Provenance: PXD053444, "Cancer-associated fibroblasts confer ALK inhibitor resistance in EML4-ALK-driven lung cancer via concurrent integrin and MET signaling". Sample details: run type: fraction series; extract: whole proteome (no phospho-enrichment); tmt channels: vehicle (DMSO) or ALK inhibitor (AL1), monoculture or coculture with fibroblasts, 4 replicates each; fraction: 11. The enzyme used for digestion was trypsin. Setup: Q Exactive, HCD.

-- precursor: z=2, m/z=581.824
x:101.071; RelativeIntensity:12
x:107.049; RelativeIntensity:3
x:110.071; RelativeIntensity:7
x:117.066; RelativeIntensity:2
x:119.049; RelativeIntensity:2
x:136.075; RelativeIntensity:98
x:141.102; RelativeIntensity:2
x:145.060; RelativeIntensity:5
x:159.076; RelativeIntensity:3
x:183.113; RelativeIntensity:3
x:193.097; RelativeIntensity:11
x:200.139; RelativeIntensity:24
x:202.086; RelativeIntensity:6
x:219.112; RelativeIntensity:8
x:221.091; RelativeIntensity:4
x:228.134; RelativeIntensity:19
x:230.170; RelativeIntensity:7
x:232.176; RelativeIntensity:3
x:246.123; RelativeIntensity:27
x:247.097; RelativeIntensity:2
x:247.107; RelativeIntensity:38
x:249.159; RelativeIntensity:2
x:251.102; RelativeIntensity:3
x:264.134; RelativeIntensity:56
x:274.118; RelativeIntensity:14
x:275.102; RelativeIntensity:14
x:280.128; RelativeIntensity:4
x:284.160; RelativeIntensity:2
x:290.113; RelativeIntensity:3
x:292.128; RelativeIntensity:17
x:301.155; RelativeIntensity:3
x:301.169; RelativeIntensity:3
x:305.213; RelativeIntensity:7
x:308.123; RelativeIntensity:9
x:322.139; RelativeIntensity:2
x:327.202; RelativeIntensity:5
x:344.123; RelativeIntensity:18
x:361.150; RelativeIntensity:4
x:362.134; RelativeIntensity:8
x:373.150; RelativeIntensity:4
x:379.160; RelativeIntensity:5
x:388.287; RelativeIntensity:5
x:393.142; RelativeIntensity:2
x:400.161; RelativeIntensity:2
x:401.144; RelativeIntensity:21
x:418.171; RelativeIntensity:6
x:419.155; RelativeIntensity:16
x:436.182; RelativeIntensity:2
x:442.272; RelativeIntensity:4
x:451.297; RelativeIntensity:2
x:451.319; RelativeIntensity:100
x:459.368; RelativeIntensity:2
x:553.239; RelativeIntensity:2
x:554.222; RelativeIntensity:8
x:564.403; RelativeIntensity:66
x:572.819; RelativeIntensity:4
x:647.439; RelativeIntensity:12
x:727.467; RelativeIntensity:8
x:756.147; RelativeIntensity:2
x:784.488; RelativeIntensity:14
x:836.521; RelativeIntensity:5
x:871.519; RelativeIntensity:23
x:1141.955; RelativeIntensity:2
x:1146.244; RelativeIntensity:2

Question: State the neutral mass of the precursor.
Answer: With 1.00728 as the proton mass, (m/z − 1.00728) × 2 = 1161.633 Da.

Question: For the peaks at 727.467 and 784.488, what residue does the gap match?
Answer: The gap amounts to 57.021; the matching residue is glycine (G) at residue mass 57.021.

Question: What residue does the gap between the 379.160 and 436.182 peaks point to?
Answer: They sit 57.022 apart, and that matches glycine (G) (residue mass 57.021).

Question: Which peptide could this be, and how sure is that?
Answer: QYSGYLK(+304.21)
Match probability: 99%

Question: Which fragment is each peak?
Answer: 451.319 is y1, 564.403 is y2, 727.467 is y3, 784.488 is y4, 871.519 is y5, 292.128 is b2, 379.160 is b3, 436.182 is b4, 274.118 is b2-H2O, 275.102 is b2-NH3, 361.150 is b3-H2O, 362.134 is b3-NH3, 418.171 is b4-H2O, 419.155 is b4-NH3, 101.071 is a1, 264.134 is a2, 572.819 is parent-H2O++, 117.066 is internal SG-CO, 145.060 is internal SG, 193.097 is internal GY-CO, 221.091 is internal GY, 251.102 is internal YS, 290.113 is internal YSG-H2O, 308.123 is internal YSG, 136.075 is Y immonium, 305.213 is cleaved tag

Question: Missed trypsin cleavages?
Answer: None were missed.

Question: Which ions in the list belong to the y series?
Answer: y1, y2, y3, y4 and y5.